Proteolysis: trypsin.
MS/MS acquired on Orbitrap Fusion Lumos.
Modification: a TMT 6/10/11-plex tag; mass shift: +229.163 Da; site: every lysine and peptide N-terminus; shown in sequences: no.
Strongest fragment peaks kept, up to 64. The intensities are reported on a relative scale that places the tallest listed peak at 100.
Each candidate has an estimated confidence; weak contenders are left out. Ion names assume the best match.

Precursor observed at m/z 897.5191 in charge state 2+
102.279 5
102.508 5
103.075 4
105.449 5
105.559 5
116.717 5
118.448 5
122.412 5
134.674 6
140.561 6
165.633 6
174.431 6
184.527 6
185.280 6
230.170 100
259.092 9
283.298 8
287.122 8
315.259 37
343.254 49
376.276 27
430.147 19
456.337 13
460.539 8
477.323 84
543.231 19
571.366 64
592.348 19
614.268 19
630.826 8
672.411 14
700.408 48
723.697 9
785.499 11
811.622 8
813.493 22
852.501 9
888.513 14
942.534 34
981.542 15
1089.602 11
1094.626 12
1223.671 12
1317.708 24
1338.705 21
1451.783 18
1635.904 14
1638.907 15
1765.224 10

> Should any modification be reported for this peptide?
No, there is none to report.

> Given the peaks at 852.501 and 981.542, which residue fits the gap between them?
Taking the difference yields 129.041, in agreement with glutamate (E), residue mass 129.043.

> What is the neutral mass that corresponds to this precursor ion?
1793.024 Da, from (m/z − 1.00728) × 2.

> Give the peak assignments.
230.170: cleaved tag
315.259: a1
343.254: b1
376.276: y1
456.337: b2
477.323: y2
571.366: b3
592.348: y3
672.411: a4
700.408: b4
785.499: a5
813.493: b5
852.501: y5
888.513: precursor-H2O(2+)
942.534: b6
981.542: y6
1089.602: b7
1094.626: y7
1223.671: y8
1317.708: b9
1338.705: y9
1451.783: y10

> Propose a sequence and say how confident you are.
ILDEIEFLDTK - 99%

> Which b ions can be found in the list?
b1, b2, b3, b4, b5, b6, b7 and b9.

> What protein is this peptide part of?
Interferon induced protein with tetratricopeptide repeats 1 (LOC488947, A0A8C0N5W0), residues 71 to 81.

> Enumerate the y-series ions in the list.
y1, y2, y3, y5, y6, y7, y8, y9 and y10.